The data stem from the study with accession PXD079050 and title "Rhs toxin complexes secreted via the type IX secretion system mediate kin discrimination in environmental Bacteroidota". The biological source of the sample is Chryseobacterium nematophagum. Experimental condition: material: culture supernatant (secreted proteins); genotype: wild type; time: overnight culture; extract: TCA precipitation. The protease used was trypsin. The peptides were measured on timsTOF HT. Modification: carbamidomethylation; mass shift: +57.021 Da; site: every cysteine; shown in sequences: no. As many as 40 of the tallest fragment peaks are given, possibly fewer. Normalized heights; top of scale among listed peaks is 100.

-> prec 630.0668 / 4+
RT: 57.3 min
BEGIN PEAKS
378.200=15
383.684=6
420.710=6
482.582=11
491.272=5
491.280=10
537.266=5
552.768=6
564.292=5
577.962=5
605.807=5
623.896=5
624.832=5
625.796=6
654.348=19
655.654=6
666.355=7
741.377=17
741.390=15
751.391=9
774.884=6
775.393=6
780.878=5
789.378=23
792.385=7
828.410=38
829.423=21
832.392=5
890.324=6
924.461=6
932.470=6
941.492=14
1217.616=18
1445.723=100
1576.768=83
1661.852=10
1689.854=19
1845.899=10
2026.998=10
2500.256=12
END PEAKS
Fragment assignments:
378.200	y4
491.280	y5 +L
654.348	y6 +Y
741.377	y7 +S
828.410	y8 +S
941.492	y9 +L
552.768	b10++
1217.616	b11 +I
1445.723	b13 +LD
482.582	b13+++
1576.768	b14 +M
1689.854	b15 +L
932.470	b17++ +SS
2026.998	b18 +Y
924.461	y9-NH3
1845.899	b17-H2O
1661.852	a15
Peptide matches:
* TPGNKEKDAYILDMLSSYLSSGK: 90%
Chemical formula: C110H177N27O38S; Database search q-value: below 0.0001; Precursor neutral mass: 2516.238 Da; Residues the ladder does not order: T1-Y10, L12-D13, S20-K23